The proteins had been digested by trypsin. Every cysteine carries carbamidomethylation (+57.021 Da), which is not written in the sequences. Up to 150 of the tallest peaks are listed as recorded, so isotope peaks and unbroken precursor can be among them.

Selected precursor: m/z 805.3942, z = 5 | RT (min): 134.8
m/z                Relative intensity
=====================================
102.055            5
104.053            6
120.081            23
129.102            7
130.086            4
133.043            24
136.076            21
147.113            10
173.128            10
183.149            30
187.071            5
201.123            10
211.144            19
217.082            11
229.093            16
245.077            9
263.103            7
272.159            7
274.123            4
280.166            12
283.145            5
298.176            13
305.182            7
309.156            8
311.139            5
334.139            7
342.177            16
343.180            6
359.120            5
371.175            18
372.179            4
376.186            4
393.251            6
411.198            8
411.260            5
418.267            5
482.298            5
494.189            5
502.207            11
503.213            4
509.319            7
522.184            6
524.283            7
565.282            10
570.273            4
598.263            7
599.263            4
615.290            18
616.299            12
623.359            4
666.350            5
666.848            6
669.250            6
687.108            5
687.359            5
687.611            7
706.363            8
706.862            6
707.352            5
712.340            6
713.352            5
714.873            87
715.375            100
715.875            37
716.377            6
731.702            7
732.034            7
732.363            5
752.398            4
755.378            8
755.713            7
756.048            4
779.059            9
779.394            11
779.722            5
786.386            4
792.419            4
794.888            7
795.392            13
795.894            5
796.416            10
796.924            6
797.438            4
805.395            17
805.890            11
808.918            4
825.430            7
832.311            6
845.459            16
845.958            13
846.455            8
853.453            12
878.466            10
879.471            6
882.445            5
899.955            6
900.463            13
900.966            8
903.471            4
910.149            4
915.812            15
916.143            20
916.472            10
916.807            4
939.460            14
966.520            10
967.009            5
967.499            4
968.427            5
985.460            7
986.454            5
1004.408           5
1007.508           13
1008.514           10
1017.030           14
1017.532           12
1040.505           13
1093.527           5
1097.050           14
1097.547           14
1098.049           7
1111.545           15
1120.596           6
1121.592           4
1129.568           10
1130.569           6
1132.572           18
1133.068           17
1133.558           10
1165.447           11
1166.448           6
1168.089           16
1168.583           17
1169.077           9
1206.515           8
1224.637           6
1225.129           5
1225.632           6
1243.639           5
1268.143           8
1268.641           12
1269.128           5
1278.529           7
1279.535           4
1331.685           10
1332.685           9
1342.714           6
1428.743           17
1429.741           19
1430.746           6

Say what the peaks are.
y1 +K: 147.11
y4 +PHK: 509.32
y5 +N: 623.36
y6 +E: 752.40
y7 +T: 853.45
y10 +NYL: 1243.64
y11 +V: 1342.71
y14^2+ +PHI: 845.46
y17^2+ +TNQ: 1017.03
y18^2+ +C: 1097.05
y18^3+: 731.70
y19^2+ +A: 1132.57
y19^3+: 755.38
y20^2+ +A: 1168.09
y20^3+: 779.06
y21^2+ +L: 1224.64
y22^2+ +S: 1268.14
y24^3+ +PL: 915.81
y25^2+ +L: 1429.74
b2 +DE: 245.08
b4 +GG: 359.12
b5 +Y: 522.18
b6 +F: 669.25
b7 +Y: 832.31
b10 +FGE: 1165.45
b11 +L: 1278.53
y1-H2O: 129.10
y1-NH3: 130.09
a2: 217.08
a5: 494.19
prec^5+: 805.40
int SLA: 272.16
int PLS-H2O: 280.17
int PLS: 298.18
int FGE: 334.14
int LPLS: 411.26
int PLSLA: 482.30
imm E: 102.06
imm F: 120.08
imm C(cam): 133.04
imm Y: 136.08
y18^3+ iso1: 732.03
y18^3+ iso2: 732.36
y19^3+ iso1: 755.71
y19^3+ iso2: 756.05
y20^3+ iso1: 779.39
y20^3+ iso2: 779.72
y14^2+ iso1: 845.96
y14^2+ iso2: 846.46
y24^3+ iso1: 916.14
y24^3+ iso2: 916.47
y24^3+ iso3: 916.81
y17^2+ iso1: 1017.53
y18^2+ iso1: 1097.55
y18^2+ iso2: 1098.05
y19^2+ iso1: 1133.07
b10 iso1: 1166.45
y20^2+ iso1: 1168.58
y20^2+ iso2: 1169.08
y21^2+ iso1: 1225.13
y21^2+ iso2: 1225.63
y22^2+ iso1: 1268.64
b11 iso1: 1279.54

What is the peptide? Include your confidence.
  DEGGYFYFGELPLSLAACTNQPHIVNYLTENPHKK (99%)
Probable co-eluting peptide: NNLCLPICPPNIESMEILGTK, 3+, precursor 805.07. Ions: b2 229.09, y3 305.18, b3 342.18, y4 418.27, b4 502.21, b5 615.29, b6 712.34, b7 825.43, y8 878.47, b8 985.46, y9 1007.51, y10 1120.60, y12 1331.69, y13 1428.74